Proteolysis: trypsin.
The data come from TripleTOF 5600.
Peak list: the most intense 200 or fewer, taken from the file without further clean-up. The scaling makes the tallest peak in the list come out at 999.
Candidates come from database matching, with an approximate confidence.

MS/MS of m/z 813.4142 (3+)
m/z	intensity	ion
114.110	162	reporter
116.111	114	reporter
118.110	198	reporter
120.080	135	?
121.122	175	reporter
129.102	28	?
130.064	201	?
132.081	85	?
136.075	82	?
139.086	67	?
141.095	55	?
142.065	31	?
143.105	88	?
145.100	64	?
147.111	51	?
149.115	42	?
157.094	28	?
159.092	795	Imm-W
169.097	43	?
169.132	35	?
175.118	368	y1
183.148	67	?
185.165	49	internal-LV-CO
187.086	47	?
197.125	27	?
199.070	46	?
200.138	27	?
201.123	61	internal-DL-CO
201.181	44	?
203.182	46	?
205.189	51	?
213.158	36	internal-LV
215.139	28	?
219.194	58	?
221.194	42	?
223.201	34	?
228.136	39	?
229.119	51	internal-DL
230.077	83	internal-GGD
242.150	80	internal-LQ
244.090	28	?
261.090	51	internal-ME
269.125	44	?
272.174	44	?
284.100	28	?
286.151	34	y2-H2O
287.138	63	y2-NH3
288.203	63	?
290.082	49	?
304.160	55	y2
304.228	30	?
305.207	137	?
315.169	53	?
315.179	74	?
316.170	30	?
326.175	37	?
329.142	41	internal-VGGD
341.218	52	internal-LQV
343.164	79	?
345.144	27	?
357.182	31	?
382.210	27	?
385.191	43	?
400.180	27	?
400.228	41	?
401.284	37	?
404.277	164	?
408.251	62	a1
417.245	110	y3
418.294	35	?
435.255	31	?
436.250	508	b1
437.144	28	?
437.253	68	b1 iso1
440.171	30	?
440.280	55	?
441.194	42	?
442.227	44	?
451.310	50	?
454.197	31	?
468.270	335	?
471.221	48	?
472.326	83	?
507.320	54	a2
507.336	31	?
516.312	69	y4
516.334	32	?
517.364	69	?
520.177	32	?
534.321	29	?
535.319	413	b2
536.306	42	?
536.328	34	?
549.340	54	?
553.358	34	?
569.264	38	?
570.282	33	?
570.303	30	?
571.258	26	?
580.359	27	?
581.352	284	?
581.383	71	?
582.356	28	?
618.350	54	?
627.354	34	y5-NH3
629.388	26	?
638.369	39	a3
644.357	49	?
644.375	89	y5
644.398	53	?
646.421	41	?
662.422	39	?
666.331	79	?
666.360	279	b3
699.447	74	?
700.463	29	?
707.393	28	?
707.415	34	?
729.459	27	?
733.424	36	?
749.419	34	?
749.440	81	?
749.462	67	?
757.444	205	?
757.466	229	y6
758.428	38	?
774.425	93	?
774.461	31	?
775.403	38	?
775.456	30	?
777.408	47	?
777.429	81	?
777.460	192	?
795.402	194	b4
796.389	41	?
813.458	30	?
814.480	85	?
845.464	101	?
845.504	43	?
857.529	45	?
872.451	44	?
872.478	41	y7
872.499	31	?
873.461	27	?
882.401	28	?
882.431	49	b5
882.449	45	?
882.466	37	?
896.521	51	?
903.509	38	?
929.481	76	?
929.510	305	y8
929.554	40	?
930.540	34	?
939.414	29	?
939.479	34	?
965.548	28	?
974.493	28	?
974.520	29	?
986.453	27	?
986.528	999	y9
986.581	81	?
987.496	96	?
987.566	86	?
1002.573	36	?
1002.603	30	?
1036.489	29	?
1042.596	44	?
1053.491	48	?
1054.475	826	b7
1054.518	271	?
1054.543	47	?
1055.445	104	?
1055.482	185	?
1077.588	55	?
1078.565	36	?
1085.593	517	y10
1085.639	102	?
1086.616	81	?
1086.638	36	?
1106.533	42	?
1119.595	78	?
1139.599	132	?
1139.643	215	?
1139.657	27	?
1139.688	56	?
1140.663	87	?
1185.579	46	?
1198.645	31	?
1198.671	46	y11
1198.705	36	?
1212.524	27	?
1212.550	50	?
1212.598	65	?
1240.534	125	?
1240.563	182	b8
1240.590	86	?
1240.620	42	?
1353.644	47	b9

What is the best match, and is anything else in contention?
(+304.21)-MVMESGDWLVGGDLQVLER
Certainty: 0.99
Probable second peptide in the scan: (+304.21)-MLLDPMGGIVMTNDGNAILR [z=3] - 288.203 y2 | 401.284 y3 | 472.326 y4 | 662.422 b3 | 872.451 y8